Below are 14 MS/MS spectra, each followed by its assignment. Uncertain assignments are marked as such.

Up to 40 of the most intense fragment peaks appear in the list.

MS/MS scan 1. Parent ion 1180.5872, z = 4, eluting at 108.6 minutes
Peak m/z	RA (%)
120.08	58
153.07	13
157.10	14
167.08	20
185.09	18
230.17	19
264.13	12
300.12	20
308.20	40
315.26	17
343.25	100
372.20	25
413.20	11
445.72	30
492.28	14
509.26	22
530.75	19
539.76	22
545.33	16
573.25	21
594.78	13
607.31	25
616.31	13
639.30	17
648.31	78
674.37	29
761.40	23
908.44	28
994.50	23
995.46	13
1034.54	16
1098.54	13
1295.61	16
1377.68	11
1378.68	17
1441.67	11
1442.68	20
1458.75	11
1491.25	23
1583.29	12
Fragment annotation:
imm F: 120.08
cleaved tag: 230.17
int. PSD: 300.12
int. PPL: 308.20
a1: 315.26
b1: 343.25
y3-CH4SO: 372.20
int. LPSD: 413.20
int. PSPPL: 492.28
y4-CH4SO: 509.26
y4: 573.25
int. PPLPSD: 607.31
b5: 908.44
b6: 995.46
y9-CH4SO: 1034.54
y9: 1098.54
b9: 1295.61
y12-CH4SO: 1377.68
y12-CH4SO iso1: 1378.68
y12: 1441.67
b10: 1442.68
Interpretation: [+229.1629]-LW[+31.9898]ESMSTQAFLPSPPLPSDILTYTELVLDDQGQLVHM[+15.9949]NR
Confidence in the match: very weak
Alternatives: [+229.1629]-LWESM[+31.9898]STQAFLPSPPLPSDILTYTELVLDDQGQLVHM[+15.9949]NR (very weak)
The doubt is over which residue is modified.
Observed mass: 4718.320 Da

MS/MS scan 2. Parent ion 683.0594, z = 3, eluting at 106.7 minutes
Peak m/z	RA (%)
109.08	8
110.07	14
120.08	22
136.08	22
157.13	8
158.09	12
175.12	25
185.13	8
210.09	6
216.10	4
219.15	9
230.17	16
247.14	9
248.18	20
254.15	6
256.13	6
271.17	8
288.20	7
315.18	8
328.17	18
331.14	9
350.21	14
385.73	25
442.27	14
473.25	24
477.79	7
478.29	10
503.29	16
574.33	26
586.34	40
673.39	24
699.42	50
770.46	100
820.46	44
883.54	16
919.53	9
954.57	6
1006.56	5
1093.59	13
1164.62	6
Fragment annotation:
imm F: 120.08
int. LA-CO: 157.13
y1-NH3: 158.09
y1: 175.12
int. LA: 185.13
int. SQ: 216.10
int. VF-CO: 219.15
cleaved tag: 230.17
int. VF: 247.14
y2-NH3: 271.17
y2: 288.20
b2: 473.25
y4: 503.29
y5: 574.33
b3: 586.34
y6: 673.39
b4: 699.42
b5: 770.46
y7: 820.46
b6: 883.54
y8: 919.53
b7: 954.57
y9: 1006.56
y10: 1093.59
y11: 1164.62
Interpretation: [+229.1629]-N[+0.9840]QLLAIASSVFVASQLR
Confidence in the match: weak
Alternatives: [+229.1629]-NQ[+0.9840]LLAIASSVFVASQLR (weak)
The doubt is over which residue is modified.
Observed mass: 2046.156 Da

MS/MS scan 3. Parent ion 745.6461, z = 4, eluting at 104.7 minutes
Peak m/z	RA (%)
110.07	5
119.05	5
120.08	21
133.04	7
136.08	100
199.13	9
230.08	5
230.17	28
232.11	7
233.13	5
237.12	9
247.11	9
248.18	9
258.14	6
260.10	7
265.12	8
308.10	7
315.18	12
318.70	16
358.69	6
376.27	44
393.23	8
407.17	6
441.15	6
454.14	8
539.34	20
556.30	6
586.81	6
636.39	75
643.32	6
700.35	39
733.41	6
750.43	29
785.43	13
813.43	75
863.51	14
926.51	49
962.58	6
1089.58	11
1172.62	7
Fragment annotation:
imm F: 120.08
imm C(cam): 133.04
imm Y: 136.08
cleaved tag: 230.17
int. C[+57.0215]V-CO: 232.11
int. YT-CO: 237.12
int. YT-H2O: 247.11
int. SGL: 258.14
int. C[+57.0215]V: 260.10
int. YT: 265.12
int. FC[+57.0215]: 308.10
y3(2+): 318.70
y1: 376.27
b1: 393.23
int. FC[+57.0215]V: 407.17
y2: 539.34
b2: 556.30
y3: 636.39
b3: 643.32
b4: 700.35
y4-NH3: 733.41
y4: 750.43
a5: 785.43
b5: 813.43
y5: 863.51
b6: 926.51
y6: 962.58
b7: 1089.58
b8-H2O: 1172.62
Interpretation: [+229.1629]-YYSGLIYTYSGLFC[+57.0215]VVINPYK[+229.1629] isolated at M+1
Confidence in the match: very strong
Calculated mass: 2977.5705 Da
Explained intensity: 89%
Observed mass: 2978.555 Da (M+1 peak)

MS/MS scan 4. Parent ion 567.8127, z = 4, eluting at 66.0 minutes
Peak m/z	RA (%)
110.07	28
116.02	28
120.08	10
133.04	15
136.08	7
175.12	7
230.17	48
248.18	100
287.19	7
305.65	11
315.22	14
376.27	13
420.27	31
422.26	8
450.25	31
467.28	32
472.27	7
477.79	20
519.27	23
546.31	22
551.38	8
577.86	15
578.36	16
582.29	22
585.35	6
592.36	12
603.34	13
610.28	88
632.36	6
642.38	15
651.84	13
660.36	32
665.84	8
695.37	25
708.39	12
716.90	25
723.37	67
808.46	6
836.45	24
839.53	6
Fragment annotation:
imm H: 110.07
imm F: 120.08
imm C(cam): 133.04
imm Y: 136.08
y1: 175.12
cleaved tag: 230.17
b1: 287.19
a2: 422.26
b2: 450.25
a3: 582.29
int. FSK[+229.1629]: 592.36
b3: 610.28
a4: 695.37
b4: 723.37
a5: 808.46
b5: 836.45
Interpretation: [+229.1629]-GYC[+57.0215]LIINNHDFSK[+229.1629]AR isolated at M+2
Confidence in the match: moderate
Observed mass: 2267.222 Da (M+2 peak)

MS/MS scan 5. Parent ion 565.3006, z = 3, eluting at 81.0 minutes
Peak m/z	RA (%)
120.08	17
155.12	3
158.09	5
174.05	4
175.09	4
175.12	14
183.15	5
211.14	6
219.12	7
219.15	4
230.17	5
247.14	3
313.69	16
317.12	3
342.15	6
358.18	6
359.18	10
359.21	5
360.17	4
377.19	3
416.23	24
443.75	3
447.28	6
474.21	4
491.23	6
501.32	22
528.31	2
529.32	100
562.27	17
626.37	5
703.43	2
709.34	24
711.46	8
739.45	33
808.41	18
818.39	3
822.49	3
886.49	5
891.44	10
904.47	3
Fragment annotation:
imm F: 120.08
y1-NH3: 158.09
y1: 175.12
int. LP-CO: 183.15
int. LP: 211.14
int. VF-CO: 219.15
cleaved tag: 230.17
int. VF: 247.14
int. NW[+15.9949]: 317.12
int. PLM[+15.9949]: 358.18
y2-H2O: 359.18
b1: 359.21
y2-NH3: 360.17
y2: 377.19
b2: 416.23
y3-NH3: 474.21
y3: 491.23
a3: 501.32
b3: 529.32
y4: 562.27
b4: 626.37
y5: 709.34
a5: 711.46
b5: 739.45
y6: 808.41
b6-CH4SO: 822.49
b6: 886.49
y7-CH4SO: 891.44
Interpretation: [+229.1629]-EGLPLM[+15.9949]VFANW[+15.9949]R
Confidence in the match: strong
Calculated mass: 1692.8861 Da
Error: -3.6 ppm
Explained intensity: 86%
Observed mass: 1692.880 Da

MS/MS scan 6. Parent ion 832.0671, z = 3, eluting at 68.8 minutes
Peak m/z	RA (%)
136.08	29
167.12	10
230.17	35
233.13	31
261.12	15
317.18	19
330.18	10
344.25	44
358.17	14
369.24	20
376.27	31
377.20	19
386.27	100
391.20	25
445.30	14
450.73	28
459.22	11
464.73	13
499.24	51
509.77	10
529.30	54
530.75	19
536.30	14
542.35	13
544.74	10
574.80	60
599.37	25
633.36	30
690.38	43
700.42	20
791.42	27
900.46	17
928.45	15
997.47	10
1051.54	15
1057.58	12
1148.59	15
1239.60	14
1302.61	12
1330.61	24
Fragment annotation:
y1: 376.27
b6(2+): 464.73
y2: 536.30
a6: 900.46
b6: 928.45
a10: 1302.61
b10: 1330.61
Interpretation: [+229.1629]-SDMDIHMAAEHC[+57.0215]QVTC[+57.0215]K[+229.1629] isolated at M+3
Confidence in the match: very weak
Observed mass: 2493.179 Da (M+3 peak)

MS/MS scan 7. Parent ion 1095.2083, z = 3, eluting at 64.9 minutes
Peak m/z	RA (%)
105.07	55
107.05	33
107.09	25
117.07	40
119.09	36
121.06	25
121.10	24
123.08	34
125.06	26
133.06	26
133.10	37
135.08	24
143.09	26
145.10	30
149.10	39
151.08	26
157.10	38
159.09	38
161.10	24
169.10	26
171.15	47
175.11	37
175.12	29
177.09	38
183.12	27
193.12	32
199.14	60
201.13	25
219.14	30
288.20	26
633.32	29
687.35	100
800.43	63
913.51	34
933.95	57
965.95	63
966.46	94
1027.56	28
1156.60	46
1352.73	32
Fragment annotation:
y1: 175.12
y2: 288.20
y5: 633.32
b4: 687.35
b5: 800.43
b6: 913.51
y17-CH4SO(2+): 933.95
y17(2+): 965.95
y17(2+) iso1: 966.46
b7: 1027.56
b8: 1156.60
b10: 1352.73
Interpretation: [+229.1629]-LDNDILNEPVPPEM[+15.9949]SEQALEAVSEELR isolated at M+1
Confidence in the match: strong
Calculated mass: 3281.6176 Da
Explained intensity: 39%
Observed mass: 3282.603 Da (M+1 peak)

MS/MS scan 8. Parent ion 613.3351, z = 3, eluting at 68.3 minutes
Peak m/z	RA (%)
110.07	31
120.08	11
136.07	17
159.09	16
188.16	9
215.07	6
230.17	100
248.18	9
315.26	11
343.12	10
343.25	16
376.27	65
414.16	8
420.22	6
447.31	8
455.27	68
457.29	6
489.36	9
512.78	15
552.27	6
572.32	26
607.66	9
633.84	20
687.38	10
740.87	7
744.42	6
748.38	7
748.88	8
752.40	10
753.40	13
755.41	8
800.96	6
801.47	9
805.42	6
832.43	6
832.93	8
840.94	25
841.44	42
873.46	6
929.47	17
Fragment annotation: -
Interpretation: no confident match
Observed mass: 1836.983 Da

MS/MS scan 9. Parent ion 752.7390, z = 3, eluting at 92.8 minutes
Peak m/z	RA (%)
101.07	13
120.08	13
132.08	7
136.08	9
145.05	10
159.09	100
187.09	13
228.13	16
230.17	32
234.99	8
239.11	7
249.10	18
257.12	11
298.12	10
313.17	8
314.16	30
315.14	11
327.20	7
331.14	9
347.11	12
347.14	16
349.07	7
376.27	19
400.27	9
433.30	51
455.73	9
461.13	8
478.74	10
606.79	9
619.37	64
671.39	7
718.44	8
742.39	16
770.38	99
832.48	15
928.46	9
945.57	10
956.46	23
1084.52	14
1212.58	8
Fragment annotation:
imm Q: 101.07
imm W: 159.09
int. QV: 228.13
cleaved tag: 230.17
int. QQ: 257.12
int. WQ: 315.14
int. VLN: 327.20
y1: 376.27
b2: 400.27
y2: 433.30
y3: 619.37
y4: 718.44
a6: 742.39
b6: 770.38
y5: 832.48
a7: 928.46
y6: 945.57
b7: 956.46
b8: 1084.52
b9: 1212.58
Interpretation: [+229.1629]-GLS[-18.0106]DGEWQQVLNVWGK[+229.1629]
Confidence in the match: weak
Alternatives: [+229.1629]-GLSD[-18.0106]GEWQQVLNVWGK[+229.1629] (very weak); [+229.1629]-GLSDGE[-18.0106]WQQVLNVWGK[+229.1629] (very weak)
The doubt is over which residue is modified.
Observed mass: 2255.195 Da

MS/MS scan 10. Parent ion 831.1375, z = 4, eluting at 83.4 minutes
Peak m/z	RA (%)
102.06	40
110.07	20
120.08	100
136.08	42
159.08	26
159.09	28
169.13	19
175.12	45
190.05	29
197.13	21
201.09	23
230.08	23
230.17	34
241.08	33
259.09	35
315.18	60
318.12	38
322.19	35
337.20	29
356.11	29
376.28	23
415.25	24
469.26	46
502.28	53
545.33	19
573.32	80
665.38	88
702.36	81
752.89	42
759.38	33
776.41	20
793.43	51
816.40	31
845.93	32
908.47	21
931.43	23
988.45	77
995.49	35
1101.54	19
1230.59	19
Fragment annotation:
imm E: 102.06
imm F: 120.08
int. SA: 159.08
int. PV-CO: 169.13
y1: 175.12
int. PV: 197.13
int. AE: 201.09
int. GGN[+0.9840]: 230.08
cleaved tag: 230.17
int. EE-H2O: 241.08
int. EE: 259.09
y2: 322.19
b2: 415.25
y3: 469.26
b3: 502.28
a4: 545.33
b4: 573.32
y5: 665.38
b5: 702.36
b6: 759.38
y6-NH3: 776.41
y6: 793.43
b7: 816.40
y7: 908.47
b8: 931.43
b9: 988.45
y8: 995.49
b10: 1101.54
b11: 1230.59
Interpretation: [+229.1629]-ANSAEGGN[+0.9840]GLEEDVSAEETSFSDQPVFFR isolated at M+2
Confidence in the match: strong
Calculated mass: 3318.5003 Da
Explained intensity: 76%
Observed mass: 3320.521 Da (M+2 peak)

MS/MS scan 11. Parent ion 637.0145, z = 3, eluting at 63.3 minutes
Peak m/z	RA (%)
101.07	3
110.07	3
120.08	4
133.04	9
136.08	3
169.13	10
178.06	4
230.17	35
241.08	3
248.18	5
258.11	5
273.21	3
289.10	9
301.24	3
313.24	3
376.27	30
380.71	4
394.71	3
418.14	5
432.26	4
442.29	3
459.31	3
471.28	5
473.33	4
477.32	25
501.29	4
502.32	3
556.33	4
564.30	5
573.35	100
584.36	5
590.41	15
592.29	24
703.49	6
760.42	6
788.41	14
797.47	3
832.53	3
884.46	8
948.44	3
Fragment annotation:
imm Q: 101.07
imm C(cam): 133.04
cleaved tag: 230.17
y1: 376.27
int. C[+57.0215]QE: 418.14
b2: 432.26
y2-H2O: 459.31
y2: 477.32
a3: 564.30
y3: 590.41
b3: 592.29
y4: 703.49
a5: 760.42
b5: 788.41
y5: 832.53
b6: 948.44
Interpretation: [+229.1629]-TTC[+57.0215]PVC[+57.0215]QELLTK[+229.1629] isolated at M+1
Confidence in the match: very strong
Calculated mass: 1907.0262 Da
Explained intensity: 48%
Observed mass: 1908.022 Da (M+1 peak)

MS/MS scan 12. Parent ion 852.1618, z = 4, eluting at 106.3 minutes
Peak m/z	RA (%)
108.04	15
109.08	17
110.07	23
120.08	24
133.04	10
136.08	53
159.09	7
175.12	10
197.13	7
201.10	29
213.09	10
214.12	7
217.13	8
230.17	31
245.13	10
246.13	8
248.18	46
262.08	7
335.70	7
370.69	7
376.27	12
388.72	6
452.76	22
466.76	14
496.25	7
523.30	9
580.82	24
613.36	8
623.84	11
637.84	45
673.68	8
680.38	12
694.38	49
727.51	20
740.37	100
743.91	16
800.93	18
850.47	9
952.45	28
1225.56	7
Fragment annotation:
imm H: 110.07
imm F: 120.08
imm C(cam): 133.04
imm Y: 136.08
y1: 175.12
int. PD: 213.09
int. VN: 214.12
int. PF-CO: 217.13
cleaved tag: 230.17
int. PF: 245.13
int. M[+15.9949]N: 262.08
b3(2+): 335.70
y6(2+): 370.69
b5(2+): 466.76
y4: 496.25
b6(2+): 523.30
b7(2+): 580.82
b8(2+): 637.84
b9(2+): 694.38
y6: 740.37
b10(2+): 743.91
b11(2+): 800.93
b12(2+): 850.47
y8: 952.45
y10: 1225.56
Interpretation: [+229.1629]-VFH[+57.0215]YVLDNLVNVM[+15.9949]NGYC[+57.0215]LPDPFFSSR
Confidence in the match: weak
Observed mass: 3404.618 Da

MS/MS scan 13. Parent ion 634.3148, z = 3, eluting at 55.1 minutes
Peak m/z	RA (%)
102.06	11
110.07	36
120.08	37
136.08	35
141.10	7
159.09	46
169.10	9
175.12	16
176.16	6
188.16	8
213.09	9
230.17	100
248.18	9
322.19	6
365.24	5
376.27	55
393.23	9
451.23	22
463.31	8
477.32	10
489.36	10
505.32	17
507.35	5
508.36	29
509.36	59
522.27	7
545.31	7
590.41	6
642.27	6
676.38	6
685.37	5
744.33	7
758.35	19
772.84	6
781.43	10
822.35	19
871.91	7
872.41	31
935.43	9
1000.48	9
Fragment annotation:
imm E: 102.06
imm Y: 136.08
cleaved tag: 230.17
a1: 365.24
y1: 376.27
b1: 393.23
y5(2+): 451.23
y2: 477.32
b2: 522.27
y3: 590.41
b6: 1000.48
Interpretation: [+229.1629]-YESYLDC[+57.0215]ELTK[+229.1629] with a sodium ion in place of a proton (+21.982 Da); the site is not settled
Confidence in the match: strong
Observed mass: 1899.923 Da

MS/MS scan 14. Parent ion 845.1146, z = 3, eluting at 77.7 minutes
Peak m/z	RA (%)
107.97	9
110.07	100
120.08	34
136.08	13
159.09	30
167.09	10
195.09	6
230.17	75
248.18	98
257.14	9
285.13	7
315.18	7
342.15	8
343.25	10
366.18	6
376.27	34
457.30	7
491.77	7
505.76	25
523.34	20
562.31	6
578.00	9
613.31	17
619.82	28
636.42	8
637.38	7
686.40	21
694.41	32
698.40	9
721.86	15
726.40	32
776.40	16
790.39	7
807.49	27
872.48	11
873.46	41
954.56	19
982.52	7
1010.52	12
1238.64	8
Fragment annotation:
imm H: 110.07
imm F: 120.08
int. GH-CO: 167.09
int. GH: 195.09
cleaved tag: 230.17
int. FH-CO: 257.14
int. FH: 285.13
int. FGH: 342.15
int. HID: 366.18
y1: 376.27
b7(2+): 505.76
y2: 523.34
b8(2+): 562.31
b4: 613.31
b9(2+): 619.82
y3: 637.38
y4: 694.41
a5: 698.40
b11(2+): 721.86
b5: 726.40
b12(2+): 790.39
y5: 807.49
b6: 873.46
y6: 954.56
a7: 982.52
b7: 1010.52
b9: 1238.64
Interpretation: [+229.1629]-ES[-18.0106]GQLFHIDFGHFLGNFK[+229.1629]
Confidence in the match: moderate
Alternatives: [+229.1629]-E[-18.0106]SGQLFHIDFGHFLGNFK[+229.1629] (very weak)
The doubt is over which residue is modified.
Observed mass: 2532.322 Da

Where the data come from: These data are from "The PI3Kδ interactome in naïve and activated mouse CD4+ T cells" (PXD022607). Origin (species): Mus musculus. Protease: trypsin. MS instrument: Q Exactive Plus | fragmentation: HCD.